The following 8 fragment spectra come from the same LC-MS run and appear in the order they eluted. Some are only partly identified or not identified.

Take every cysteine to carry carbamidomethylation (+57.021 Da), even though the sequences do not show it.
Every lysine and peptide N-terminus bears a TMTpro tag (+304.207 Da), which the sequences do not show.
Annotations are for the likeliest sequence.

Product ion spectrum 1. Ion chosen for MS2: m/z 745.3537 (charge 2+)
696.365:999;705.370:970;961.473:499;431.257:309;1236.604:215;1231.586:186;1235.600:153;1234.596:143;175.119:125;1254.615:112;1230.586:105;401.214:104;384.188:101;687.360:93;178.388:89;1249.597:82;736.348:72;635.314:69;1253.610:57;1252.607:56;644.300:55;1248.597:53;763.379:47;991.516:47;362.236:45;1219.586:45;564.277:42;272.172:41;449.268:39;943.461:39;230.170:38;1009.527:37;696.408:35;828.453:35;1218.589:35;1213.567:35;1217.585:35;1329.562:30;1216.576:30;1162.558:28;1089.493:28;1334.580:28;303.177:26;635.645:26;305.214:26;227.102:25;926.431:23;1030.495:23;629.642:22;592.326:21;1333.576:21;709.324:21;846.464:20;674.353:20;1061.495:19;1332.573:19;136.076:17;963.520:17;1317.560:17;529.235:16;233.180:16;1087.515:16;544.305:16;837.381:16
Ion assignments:
- imm(Y), 136.076
- y1, 175.119
- int(PE), 227.102
- whole tag, 305.214
- b1, 362.236
- y3-NH3, 384.188
- y3, 401.214
- b2-H3PO4, 431.257
- b2, 529.235
- y4, 564.277
- y5, 635.314
- parent-H3PO4++, 696.365
- b4-H2O, 709.324
- parent-H2O++, 736.348
- y6, 763.379
- b6-H3PO4, 828.453
- b5-H2O, 837.381
- b6, 926.431
- y8-H2O, 943.461
- y8, 961.473
- b7-H3PO4, 991.516
- y9-H3PO4, 1030.495
- a7, 1061.495
- b7, 1089.493
Peptide call: GS[Phospho]PTQAYPER
Certainty: 0.99
Mods: phosphorylation on S2
Matched intensity: 47%
Neutral mass: 1488.693 Da

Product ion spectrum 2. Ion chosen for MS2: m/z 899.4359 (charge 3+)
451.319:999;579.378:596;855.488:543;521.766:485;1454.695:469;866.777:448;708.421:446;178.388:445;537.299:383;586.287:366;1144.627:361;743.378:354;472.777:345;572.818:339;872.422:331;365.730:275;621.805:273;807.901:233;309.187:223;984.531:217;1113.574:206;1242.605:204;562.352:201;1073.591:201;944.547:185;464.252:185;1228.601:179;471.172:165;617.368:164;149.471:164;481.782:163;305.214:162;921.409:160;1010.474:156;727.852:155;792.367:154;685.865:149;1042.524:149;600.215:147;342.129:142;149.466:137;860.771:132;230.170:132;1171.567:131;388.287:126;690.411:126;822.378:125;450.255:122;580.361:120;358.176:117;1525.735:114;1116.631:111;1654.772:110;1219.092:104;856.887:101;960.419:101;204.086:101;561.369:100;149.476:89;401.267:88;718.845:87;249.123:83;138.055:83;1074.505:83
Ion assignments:
- whole tag, 305.214
- b3-H3PO4++, 309.187
- int(PED), 342.129
- b3++, 358.176
- b4-H3PO4++, 365.730
- y1, 451.319
- b5++, 464.252
- int(PEDE), 471.172
- b6-H3PO4++, 472.777
- b6++, 521.766
- b7-H3PO4++, 537.299
- y2-H2O, 561.369
- y2-NH3, 562.352
- b8-H3PO4++, 572.818
- y2, 579.378
- b7++, 586.287
- int(PEDEE), 600.215
- b3-H3PO4, 617.368
- b8++, 621.805
- b10-H3PO4++, 685.865
- y3-H2O, 690.411
- y3, 708.421
- y9-H2O++, 718.845
- y9++, 727.852
- b11-H3PO4++, 743.378
- b11++, 792.367
- b12-H3PO4++, 807.901
- y4, 855.488
- b12++, 856.887
- parent-H3PO4+++, 866.777
- b13-H3PO4++, 872.422
- b13++, 921.409
- b6-H3PO4, 944.547
- y5, 984.531
- b15-H3PO4++, 1010.474
- b6, 1042.524
- b7-H3PO4, 1073.591
- b16-H3PO4++, 1074.505
- y6, 1113.574
- b8-H3PO4, 1144.627
- b7, 1171.567
- y7, 1228.601
- b8, 1242.605
- y9, 1454.695
- y10, 1525.735
- y11, 1654.772
Peptide call: RSS[Phospho]LVDEAPEDEEFEQK
Certainty: 0.65
Lower-ranked matches: RS[Phospho]SLVDEAPEDEEFEQK (confidence 0.35)
The peaks do not settle the modification site.
Neutral mass: 2695.286 Da

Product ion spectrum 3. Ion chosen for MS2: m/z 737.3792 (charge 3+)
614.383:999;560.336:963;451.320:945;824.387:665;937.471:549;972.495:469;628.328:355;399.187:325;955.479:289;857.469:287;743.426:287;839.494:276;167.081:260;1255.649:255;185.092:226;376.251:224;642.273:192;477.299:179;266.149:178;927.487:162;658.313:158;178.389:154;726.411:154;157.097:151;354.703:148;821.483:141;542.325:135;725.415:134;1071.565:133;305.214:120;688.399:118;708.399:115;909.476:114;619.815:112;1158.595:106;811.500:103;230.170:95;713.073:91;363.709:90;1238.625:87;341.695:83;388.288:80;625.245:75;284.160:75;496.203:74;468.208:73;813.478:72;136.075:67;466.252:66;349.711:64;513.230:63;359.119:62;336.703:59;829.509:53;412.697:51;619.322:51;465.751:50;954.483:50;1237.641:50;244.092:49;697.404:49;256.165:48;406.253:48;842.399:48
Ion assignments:
- imm(Y), 136.075
- int(PS-CO), 157.097
- int(PS-H2O), 167.081
- int(PS), 185.092
- int(NE), 244.092
- int(PSV-H2O), 266.149
- int(PSV), 284.160
- whole tag, 305.214
- int(DNE), 359.119
- b1, 376.251
- int(PSVD), 399.187
- y1, 451.320
- b2, 477.299
- int(PSVDN), 513.230
- b3-H3PO4, 560.336
- y2, 614.383
- y8-H2O++, 619.322
- y8-NH3++, 619.815
- y8++, 628.328
- int(PSVDNE), 642.273
- b3, 658.313
- y3-H2O, 725.415
- y3, 743.426
- b5-H2O, 824.387
- b5, 842.399
- y4, 857.469
- a6, 927.487
- b6-H2O, 937.471
- y5-H2O, 954.483
- b6, 955.479
- y5, 972.495
- y6, 1071.565
- y7, 1158.595
- y8-H2O, 1237.641
- b9, 1238.625
- y8, 1255.649
Peptide call: ATT[Phospho]PSLPSVDNEYK
Certainty: 0.98
Mods: phosphorylation on T3
Matched intensity: 78%
Neutral mass: 2209.116 Da

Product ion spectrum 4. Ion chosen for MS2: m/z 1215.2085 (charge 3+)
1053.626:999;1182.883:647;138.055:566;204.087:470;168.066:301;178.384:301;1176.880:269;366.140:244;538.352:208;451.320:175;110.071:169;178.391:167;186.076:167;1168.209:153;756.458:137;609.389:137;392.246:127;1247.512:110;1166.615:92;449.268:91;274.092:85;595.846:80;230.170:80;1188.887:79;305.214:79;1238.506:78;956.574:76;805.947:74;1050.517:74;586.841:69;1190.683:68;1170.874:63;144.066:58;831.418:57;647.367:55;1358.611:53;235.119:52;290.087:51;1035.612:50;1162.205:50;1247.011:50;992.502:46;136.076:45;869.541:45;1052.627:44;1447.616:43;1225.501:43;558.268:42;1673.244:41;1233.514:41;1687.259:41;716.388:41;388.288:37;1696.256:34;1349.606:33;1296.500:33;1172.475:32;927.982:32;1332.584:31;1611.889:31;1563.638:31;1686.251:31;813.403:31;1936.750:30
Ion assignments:
- imm(H), 110.071
- imm(Y), 136.076
- whole tag, 305.214
- b1, 392.246
- b2, 449.268
- y1, 451.320
- y2, 538.352
- y8-H2O++, 586.841
- y8++, 595.846
- y3, 609.389
- b4, 647.367
- b5-H3PO4, 716.388
- y4, 756.458
- y12++, 805.947
- b6-H3PO4, 831.418
- y5, 869.541
- y14++, 927.982
- y6, 956.574
- y15++, 992.502
- y7-H2O, 1035.612
- y7, 1053.626
- b8, 1172.475
- y8, 1190.683
- b20-H3PO4++, 1247.011
- b20-H3PO4++ isotope, 1247.512
- b10-H3PO4, 1332.584
- y21-NH3++, 1349.606
- b11-H3PO4, 1447.616
Peptide call: SGPTS[Phospho]DNEEEDDEEDGSYLHPSLFASK
Certainty: 0.95
Mods: phosphorylation on S5
Matched intensity: 41%
Neutral mass: 3642.604 Da

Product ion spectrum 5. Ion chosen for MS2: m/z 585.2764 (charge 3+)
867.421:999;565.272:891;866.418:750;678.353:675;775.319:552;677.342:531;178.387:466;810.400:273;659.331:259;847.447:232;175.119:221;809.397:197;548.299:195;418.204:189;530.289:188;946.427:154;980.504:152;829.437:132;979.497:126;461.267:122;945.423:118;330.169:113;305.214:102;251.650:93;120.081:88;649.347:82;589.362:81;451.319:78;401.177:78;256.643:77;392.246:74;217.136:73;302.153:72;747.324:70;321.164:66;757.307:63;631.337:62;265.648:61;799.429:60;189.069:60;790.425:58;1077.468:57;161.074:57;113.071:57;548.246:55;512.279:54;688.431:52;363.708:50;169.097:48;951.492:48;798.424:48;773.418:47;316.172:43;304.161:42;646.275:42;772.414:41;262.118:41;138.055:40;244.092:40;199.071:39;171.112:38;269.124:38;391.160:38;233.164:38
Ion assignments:
- imm(F), 120.081
- int(GM-CO), 161.074
- int(LG), 171.112
- y1, 175.119
- int(GM), 189.069
- int(NE), 244.092
- int(FN), 262.118
- int(LGM), 302.153
- y2, 304.161
- whole tag, 305.214
- int(SEL), 330.169
- int(FNE), 391.160
- b1, 392.246
- y3-NH3, 401.177
- y3, 418.204
- b2-H3PO4, 461.267
- y4-NH3, 548.246
- b3-H3PO4, 548.299
- y4, 565.272
- b3, 646.275
- b4-H3PO4, 677.342
- y5, 678.353
- a4, 747.324
- b4-H2O, 757.307
- b4, 775.319
- b5-H3PO4, 790.425
- y6, 809.397
- b6-H3PO4, 847.447
- y7, 866.418
- b6, 945.423
- y8, 979.497
- y8 isotope, 980.504
Peptide call: SS[Phospho]SELGMIFNER
Certainty: 0.90
Lower-ranked matches: SSS[Phospho]ELGMIFNER (confidence 0.05)
The peaks do not settle the modification site.
Mods: phosphorylation on S2
Matched intensity: 61%
Neutral mass: 1752.807 Da

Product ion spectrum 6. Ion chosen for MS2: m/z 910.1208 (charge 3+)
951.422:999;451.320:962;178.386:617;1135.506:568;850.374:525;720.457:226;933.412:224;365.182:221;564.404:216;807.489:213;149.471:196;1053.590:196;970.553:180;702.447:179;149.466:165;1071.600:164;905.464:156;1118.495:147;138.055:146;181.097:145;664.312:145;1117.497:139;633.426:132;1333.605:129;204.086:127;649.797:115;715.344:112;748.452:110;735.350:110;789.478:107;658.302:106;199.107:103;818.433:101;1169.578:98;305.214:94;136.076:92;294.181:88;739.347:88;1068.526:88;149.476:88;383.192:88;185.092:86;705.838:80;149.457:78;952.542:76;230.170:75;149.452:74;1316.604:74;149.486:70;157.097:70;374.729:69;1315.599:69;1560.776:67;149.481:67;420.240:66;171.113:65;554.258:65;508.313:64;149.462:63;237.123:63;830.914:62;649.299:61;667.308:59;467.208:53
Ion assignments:
- imm(Y), 136.076
- int(PS-CO), 157.097
- int(TP-CO), 171.113
- int(TP-H2O), 181.097
- int(PS), 185.092
- int(TP), 199.107
- whole tag, 305.214
- int(TPSP), 383.192
- b1, 420.240
- y1, 451.320
- y2, 564.404
- y3-H3PO4, 633.426
- b3, 664.312
- y4-H3PO4, 720.457
- b4, 735.350
- y5-H3PO4, 807.489
- y4, 818.433
- b5, 850.374
- y5, 905.464
- b6-H2O, 933.412
- b6, 951.422
- y6-H3PO4, 970.553
- y6, 1068.526
- y7-H3PO4, 1071.600
- b8-H2O, 1117.497
- b8-H2O isotope, 1118.495
- b8, 1135.506
- y7, 1169.578
- b10-H2O, 1315.599
- b10-H2O isotope, 1316.604
- b10, 1333.605
Peptide call: DEDADTPSPTLLTYSSS[Phospho]LK
Certainty: 0.90
Lower-ranked matches: DEDADTPSPTLLTYSS[Phospho]SLK (confidence 0.05)
The peaks do not settle the modification site.
Mods: phosphorylation on S17
Matched intensity: 63%
Neutral mass: 2727.341 Da

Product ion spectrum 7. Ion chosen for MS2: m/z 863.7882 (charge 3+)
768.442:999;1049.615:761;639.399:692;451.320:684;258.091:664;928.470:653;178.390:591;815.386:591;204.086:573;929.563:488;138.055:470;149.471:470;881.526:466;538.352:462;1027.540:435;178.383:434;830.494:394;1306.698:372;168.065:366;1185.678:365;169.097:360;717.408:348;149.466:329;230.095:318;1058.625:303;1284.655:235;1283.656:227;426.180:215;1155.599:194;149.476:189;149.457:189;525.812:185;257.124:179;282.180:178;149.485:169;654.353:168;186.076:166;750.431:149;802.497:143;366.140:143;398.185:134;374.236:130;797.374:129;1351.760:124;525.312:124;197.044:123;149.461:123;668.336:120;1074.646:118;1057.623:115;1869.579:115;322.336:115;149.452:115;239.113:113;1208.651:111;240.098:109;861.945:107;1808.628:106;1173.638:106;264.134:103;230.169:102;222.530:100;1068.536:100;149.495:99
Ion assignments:
- int(PA), 169.097
- int(PC-CO), 230.095
- int(QQ), 257.124
- int(PC), 258.091
- int(PAI), 282.180
- int(PCPA), 426.180
- y1, 451.320
- y7++, 525.312
- y2, 538.352
- y3, 639.399
- b3-H2O, 668.336
- b4-H3PO4, 717.408
- y4-H2O, 750.431
- y4, 768.442
- b4-H2O, 797.374
- b4, 815.386
- b5-H3PO4, 830.494
- y5, 881.526
- b5, 928.470
- b6-H3PO4, 929.563
- b6, 1027.540
- y7, 1049.615
- b7-H3PO4, 1057.623
- b7, 1155.599
- b8-H3PO4, 1185.678
- b8, 1283.656
- b8 isotope, 1284.655
- y9, 1306.698
Peptide call: S[Phospho]LTELVQQPCPAIETSK
Certainty: 0.95
Mods: phosphorylation on S1
Matched intensity: 60%
Neutral mass: 2588.343 Da

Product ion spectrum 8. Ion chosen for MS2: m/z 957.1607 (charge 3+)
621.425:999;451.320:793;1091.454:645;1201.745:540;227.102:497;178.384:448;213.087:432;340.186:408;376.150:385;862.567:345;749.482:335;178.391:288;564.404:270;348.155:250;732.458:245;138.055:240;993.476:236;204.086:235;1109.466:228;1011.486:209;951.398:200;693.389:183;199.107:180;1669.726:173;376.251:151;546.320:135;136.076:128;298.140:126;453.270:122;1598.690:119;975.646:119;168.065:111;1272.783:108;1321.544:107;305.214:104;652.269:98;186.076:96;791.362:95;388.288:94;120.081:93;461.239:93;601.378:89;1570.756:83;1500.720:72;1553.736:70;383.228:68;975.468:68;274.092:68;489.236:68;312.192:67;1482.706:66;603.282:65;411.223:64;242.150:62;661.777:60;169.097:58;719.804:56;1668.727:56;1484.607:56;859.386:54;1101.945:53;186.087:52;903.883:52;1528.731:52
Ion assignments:
- imm(F), 120.081
- imm(Y), 136.076
- int(AP), 169.097
- int(QG), 186.087
- int(TP), 199.107
- int(PD), 213.087
- int(PE), 227.102
- int(LQ), 242.150
- int(APE), 298.140
- whole tag, 305.214
- int(PEI), 340.186
- int(PDY), 376.150
- b1, 376.251
- int(IAPE), 411.223
- y1, 451.320
- int(PEIL), 453.270
- int(PDYI), 489.236
- b3-H3PO4, 546.320
- y2, 564.404
- y8++, 601.378
- y3, 621.425
- b4-H3PO4, 693.389
- y4-NH3, 732.458
- y4, 749.482
- b4, 791.362
- y5, 862.567
- b5, 951.398
- y6, 975.646
- b7-H3PO4, 1011.486
- b7-H2O, 1091.454
- b7, 1109.466
- y8, 1201.745
- y9, 1272.783
- b9, 1321.544
- b10, 1484.607
- b12-H3PO4, 1570.756
- b12, 1668.727
Peptide call: AS[Phospho]TFCGTPDYIAPEILQGLK
Certainty: 0.55
Lower-ranked matches: AST[Phospho]FCGTPDYIAPEILQGLK (confidence 0.40)
The peaks do not settle the modification site.
Neutral mass: 2868.460 Da

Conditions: Organism: Mus musculus. Recorded for this sample: strain: Collaborative Cross strains (mixed in multiplex); material: kidney; treatment: fasted 6 hours; extract: Fe-NTA phosphopeptide enrichment; multiplexed samples: male and female mice of 58 Collaborative Cross strains plus pooled reference. Peptides were produced with trypsin as the protease. The fragments were produced by HCD.